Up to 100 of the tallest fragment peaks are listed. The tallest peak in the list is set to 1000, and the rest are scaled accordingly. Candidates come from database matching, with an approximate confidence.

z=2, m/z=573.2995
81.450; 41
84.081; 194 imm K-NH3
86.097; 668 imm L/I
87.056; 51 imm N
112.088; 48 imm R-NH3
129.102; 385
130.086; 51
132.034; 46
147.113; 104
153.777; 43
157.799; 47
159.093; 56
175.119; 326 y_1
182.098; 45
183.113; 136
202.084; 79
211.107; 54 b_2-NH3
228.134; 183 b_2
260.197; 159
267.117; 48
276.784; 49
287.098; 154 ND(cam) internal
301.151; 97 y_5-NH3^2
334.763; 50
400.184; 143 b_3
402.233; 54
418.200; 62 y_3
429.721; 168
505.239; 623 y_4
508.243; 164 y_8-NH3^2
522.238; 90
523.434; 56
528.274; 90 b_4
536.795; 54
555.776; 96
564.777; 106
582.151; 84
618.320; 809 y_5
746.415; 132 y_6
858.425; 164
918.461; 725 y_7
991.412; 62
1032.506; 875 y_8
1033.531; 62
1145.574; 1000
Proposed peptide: IND(cam)KLSQDR
Conf.: high, 90%
Chemical formula: C46H80N16O18
Calculated monoisotopic mass: 1144.5837 Da
Precursor neutral mass: 1144.584 Da
Order taken from the database: Q7-D8

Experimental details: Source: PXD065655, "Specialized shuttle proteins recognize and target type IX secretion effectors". The sample derives from Flavobacterium johnsoniae. Recorded for this sample: strain: CJ1827 (streptomycin-resistant derivative of ATCC 17061); material: cell lysate; medium: Casitone Yeast Extract (CYE); extract: anti-GFP co-immunoprecipitation after DSSO cross-linking. The proteins had been digested by trypsin. The measurements were made on Q Exactive Plus. Fragment peaks have been charge-reduced to 1+ wherever their charge could be determined.